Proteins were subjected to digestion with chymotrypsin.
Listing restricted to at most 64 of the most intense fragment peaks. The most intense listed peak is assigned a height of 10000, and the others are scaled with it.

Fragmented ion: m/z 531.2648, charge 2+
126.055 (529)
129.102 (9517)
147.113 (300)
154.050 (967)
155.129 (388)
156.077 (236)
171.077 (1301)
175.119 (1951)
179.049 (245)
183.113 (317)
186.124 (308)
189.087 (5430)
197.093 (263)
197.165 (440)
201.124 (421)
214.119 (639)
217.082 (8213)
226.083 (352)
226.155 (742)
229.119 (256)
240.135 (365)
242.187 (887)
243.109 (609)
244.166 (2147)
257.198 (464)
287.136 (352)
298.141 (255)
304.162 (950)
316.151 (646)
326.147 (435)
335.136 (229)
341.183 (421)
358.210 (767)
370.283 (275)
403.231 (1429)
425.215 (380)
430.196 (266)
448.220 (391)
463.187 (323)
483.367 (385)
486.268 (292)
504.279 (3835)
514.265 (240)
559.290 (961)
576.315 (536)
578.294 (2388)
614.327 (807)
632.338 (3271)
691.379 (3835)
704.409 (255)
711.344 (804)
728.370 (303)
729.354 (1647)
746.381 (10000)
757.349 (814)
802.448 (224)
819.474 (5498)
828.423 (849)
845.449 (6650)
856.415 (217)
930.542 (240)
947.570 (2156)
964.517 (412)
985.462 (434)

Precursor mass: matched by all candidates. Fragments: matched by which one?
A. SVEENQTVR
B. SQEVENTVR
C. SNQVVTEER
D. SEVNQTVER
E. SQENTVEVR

(D)
Counting the matched b and y ions gives 3 for A, 1 for B, 2 for C, 10 for D and 2 for E.

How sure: confident, 99%
Peaks accounted for: 746.381 [y6]; 217.082 [b2]; 845.449 [y7]; 189.087 [a2]; 504.279 [y4]; 632.338 [y5]; 175.119 [y1]; 729.354 [y6-NH3]; 403.231 [y3]; 304.162 [y2]; 828.423 [y7-NH3]; 614.327 [y5-H2O]; 316.151 [b3]; 214.119 [int VN]; 243.109 [int NQ]; 201.124 [int TV]; 287.136 [y2-NH3]; 183.113 [int TV-H2O]; 186.124 [int VN-CO]; 728.370 [y6-H2O]; 486.268 [y4-H2O]; 430.196 [b4]; 229.119 [int EV]; 298.141 [b3-H2O]